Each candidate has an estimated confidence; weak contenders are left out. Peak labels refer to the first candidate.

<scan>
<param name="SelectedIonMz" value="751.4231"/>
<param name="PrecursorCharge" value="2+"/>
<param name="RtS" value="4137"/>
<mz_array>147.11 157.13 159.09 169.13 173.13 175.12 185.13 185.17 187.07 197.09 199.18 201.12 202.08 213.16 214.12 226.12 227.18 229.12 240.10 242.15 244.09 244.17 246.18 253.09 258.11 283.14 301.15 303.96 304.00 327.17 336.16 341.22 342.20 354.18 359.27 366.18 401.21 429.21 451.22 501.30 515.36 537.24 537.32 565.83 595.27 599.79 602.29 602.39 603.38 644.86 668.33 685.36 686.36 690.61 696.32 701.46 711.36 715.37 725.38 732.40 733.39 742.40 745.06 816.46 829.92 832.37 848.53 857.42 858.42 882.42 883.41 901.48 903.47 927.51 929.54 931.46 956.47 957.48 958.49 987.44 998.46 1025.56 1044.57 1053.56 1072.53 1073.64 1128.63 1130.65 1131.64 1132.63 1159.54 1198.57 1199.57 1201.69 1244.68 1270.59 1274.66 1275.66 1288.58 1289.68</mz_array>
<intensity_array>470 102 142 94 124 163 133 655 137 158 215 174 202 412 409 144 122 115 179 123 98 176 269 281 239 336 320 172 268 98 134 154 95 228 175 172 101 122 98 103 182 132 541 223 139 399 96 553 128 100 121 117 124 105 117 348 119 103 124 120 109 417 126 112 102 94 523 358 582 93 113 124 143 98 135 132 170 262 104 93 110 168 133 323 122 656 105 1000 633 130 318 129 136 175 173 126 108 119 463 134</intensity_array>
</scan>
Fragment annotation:
  147.11 y1 +K
  246.18 y2 +V
  359.27 y3 +I
  515.36 y5 +GV
  602.39 y6 +S
  701.46 y7 +V
  848.53 y8 +F
  1073.64 y10 +PQ
  537.32 y10++
  1130.65 y11 +G
  565.83 y11++
  1201.69 y12 +A
  644.86 y13++ +S
  214.12 b2 +VN
  301.15 b3 +S
  429.21 b5 +AG
  197.09 b2-NH3
  283.14 b3-H2O
  354.18 b4-H2O
  883.41 b9-NH3
  401.21 a5
  226.12 internal-AGP
Candidates, best first:
- VNSAGPQFVSGVIVK: confident
Chemical formula: C68H112N18O20
Matched intensity: 34%
Protein: La-related protein 7 (LARP7, A0A3Q1LP50)
Residues: 440-454
Protein's organism: Bos taurus
Measured neutral mass: 1500.832 Da

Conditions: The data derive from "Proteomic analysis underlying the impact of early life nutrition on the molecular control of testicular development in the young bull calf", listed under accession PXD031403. Organism: Bos taurus. Testis tissue homogenized, digested with PreOmics iST kit; label-free DDA on Q Exactive HF-X with M-Class UPLC, C18 column, 85 min gradient. Conditions of this sample: material: testes parenchyma. Proteolysis: trypsin. Fragment ions were generated by HCD.